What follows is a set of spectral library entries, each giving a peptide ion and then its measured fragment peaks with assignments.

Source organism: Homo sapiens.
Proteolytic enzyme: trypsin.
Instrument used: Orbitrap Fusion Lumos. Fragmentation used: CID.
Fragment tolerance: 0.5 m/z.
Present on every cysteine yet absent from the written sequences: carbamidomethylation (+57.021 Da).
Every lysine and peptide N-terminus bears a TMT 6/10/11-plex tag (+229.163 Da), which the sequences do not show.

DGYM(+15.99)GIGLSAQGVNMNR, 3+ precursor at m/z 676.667
289.13 6 y2
304.16 4
387.14 5
400.72 4
409.69 3 y7++
420.18 10 y3
427.67 6
441.76 10 b6++
457.16 4
470.23 22 b7++
488.80 3 y9++
517.20 6 y4-NH3
526.84 37 b8++
534.24 38 y4
535.25 3 y4 13C
545.35 4 y10++
561.38 20 b9-H2O++
565.16 7
570.35 24 b9++
573.80 4 y11++
596.87 41 b10-H2O++
605.94 5 b10++
619.31 4
633.35 11 y5
644.30 4
649.49 5
651.31 18
655.31 7
658.89 4 y13++
660.27 100
661.09 9
665.09 21
667.93 4
689.59 5
690.29 41 y6
691.28 5 y6 13C
698.44 46 b12++
712.28 5 b4
734.04 5
748.01 38 b13++
769.23 7 b5
796.10 3
801.37 7 y7-NH3
804.86 9 b14++ or y15-H2O++
818.37 25 y7
819.37 5 y7 13C
870.51 29 b15++
872.44 4
882.43 25 b6
883.41 3 b6 13C
889.38 13 y8
927.59 4 b16++
933.37 7
939.37 19 b7
940.34 6 b7 13C
959.37 5 y9-NH3
976.45 13 y9
977.41 5 y9 13C
1016.45 6
1052.51 16 b8
1053.44 3 b8 13C
1108.49 3
1146.47 4 y11
1210.49 5 b10
Estimated confidence: firm

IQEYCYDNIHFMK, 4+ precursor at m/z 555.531
359.09 5
359.90 4
368.34 11
376.29 10 y1
382.47 24 b4++
390.87 16
393.63 3
416.90 7
433.12 15 y8+++
437.25 6
453.25 4
453.88 3
458.97 3
462.42 15 b5++
463.29 3
471.43 9 b2
480.19 3
482.35 6
486.57 30 y9+++
489.21 4
496.29 3
498.42 7
509.98 10 y6++
516.32 4
518.65 3
523.74 10
528.44 3
529.33 3
533.88 5
535.83 4
538.07 4
539.37 8
540.87 31 y10+++
544.09 6
544.87 9
545.79 4
546.66 7
547.32 6
565.89 3
567.23 11 y7++
567.85 18
582.72 4
595.53 3
600.37 45 b3
601.37 18
611.07 4
615.53 9
632.82 3
637.29 5
640.01 4
643.62 3
645.63 3
648.81 35 y8++
649.44 91
720.53 3
728.77 31 y9++
729.42 100
763.32 16 b4
764.32 8 b4 13C
810.94 8
832.40 3
850.51 3
923.44 4 b5
924.41 3
Estimated confidence: firm

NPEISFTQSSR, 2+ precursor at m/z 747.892
230.17 8
299.19 2
316.21 9 a1
344.20 35 b1
405.24 2
477.22 2 y4
500.88 2
509.53 2
542.41 3 a3
570.33 20 b3
578.32 4 y5
585.40 2
586.36 2
645.92 2
655.39 3 a4
672.40 4
673.39 4
683.42 15 b4
706.87 2
715.11 4
715.91 75
717.54 6
718.58 2
725.34 5 y6
725.95 9
726.80 4
730.16 4
732.87 5
739.09 27 precursor-H2O++
752.42 3 b5-H2O
770.42 7 b5
775.67 2
776.33 3
776.96 3
804.40 2
805.40 2
806.41 2
812.43 16 y7
828.60 3
829.33 2
899.54 4 b6-H2O
917.47 8 b6
925.51 22 y8
1018.52 6 b7
1054.57 3 y9
1090.54 2
1128.57 2 b8-H2O
1133.55 4 y10-H2O
1134.48 2
1146.64 6 b8
1151.59 100 y10
1152.61 6 y10 13C
1155.55 2
1233.55 3 b9
1248.56 2
1265.62 11
1302.61 3 b10-H2O
1319.63 2
1320.61 4 b10
1336.67 12
1337.61 15
1338.57 8
1339.59 10
1340.60 10
Estimated confidence: firm

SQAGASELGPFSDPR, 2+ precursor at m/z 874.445
272.15 19 y2
445.17 1
516.18 1
573.25 1 b4
644.35 2 b5
731.32 1 b6
761.47 1
775.36 2 y7
810.39 1
838.61 2
839.29 1
842.44 5 b7-H2O
843.53 1
844.83 1
846.46 2
848.32 1
850.70 1
852.52 1
853.60 2
856.45 4
857.38 3
859.47 1
860.50 4 b7
865.51 3 precursor-H2O++
888.47 2
973.48 5 b8
1030.46 4 b9
1189.58 1
1190.52 2
1232.46 2 y12
1379.64 1
1458.64 3 b13-H2O
1476.03 3
1476.65 100 b13
1477.64 7 b13 13C
1573.67 1
1590.71 1
Estimated confidence: firm

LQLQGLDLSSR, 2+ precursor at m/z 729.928
230.15 6
315.22 7 a1
343.20 11 b1
376.28 3
444.30 5 y4-H2O
445.21 4
462.19 75 y4
463.01 4 y4 13C
471.30 18 b2
556.39 4 a3
577.28 5 y5
584.40 13 b3
625.97 3
635.03 5
665.40 3
683.14 14
683.90 12
690.30 3 y6
696.87 5
697.87 11
699.49 10
700.32 12
701.46 13
702.51 5
703.21 3
708.92 15
711.73 3
712.42 22 b4
713.31 4 b4 13C
713.98 16
714.99 7
717.76 4
721.08 29 precursor-H2O++
745.01 3
747.35 12 y7
769.50 8 b5
771.45 6
772.42 4
822.38 8
823.46 7
845.55 4
854.53 3 a6
857.37 3 y8-H2O
858.41 4 y8-NH3
875.43 9 y8
882.56 10 b6
907.03 3
919.44 5
956.48 3
988.47 16 y9
997.59 100 b7
998.57 5 b7 13C
1099.56 6 y10-NH3
1110.56 10 b8
1116.61 20 y10
1197.69 7 b9
1229.63 8
1266.65 3 b10-H2O
1284.64 4 b10
1300.66 10
1301.69 12
1302.64 6
1303.64 8
1304.62 9
Estimated confidence: firm

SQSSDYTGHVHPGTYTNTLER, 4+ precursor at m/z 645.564
376.30 7
473.31 6
490.54 9
499.84 7
502.22 7
503.25 6
518.29 7 y4
528.33 13
539.35 8
556.07 22
558.47 7
561.96 13 y15+++ or b14+++
567.23 31
567.87 33
576.49 91 y10++
577.33 9
592.29 15
596.70 12 b9++
597.37 9
601.22 8 b4-H2O
607.51 29
608.32 9
610.39 28
613.04 7
613.99 7
616.33 35 y16+++ or b15+++
621.84 9
624.97 73
628.07 11
630.34 7
632.41 25 y5
633.75 11
634.71 6
636.93 74
682.23 6
688.39 7
701.00 24
706.40 7
714.77 60 b11++
715.45 100
721.30 7
733.36 16 y6
734.33 40 b5
735.26 12 b5 13C
763.12 8
782.59 10
789.41 10
791.68 26 y14++ or b13++
802.54 8
833.20 7
833.96 7
842.17 24 y15++
896.31 6 y7
897.38 10 b6
903.61 6
915.48 8
923.92 12 b15++ or y16++
981.18 7 y17++
998.44 7 b7
1132.54 14
1133.53 14
1134.53 7
1135.50 8
1136.54 7
Estimated confidence: firm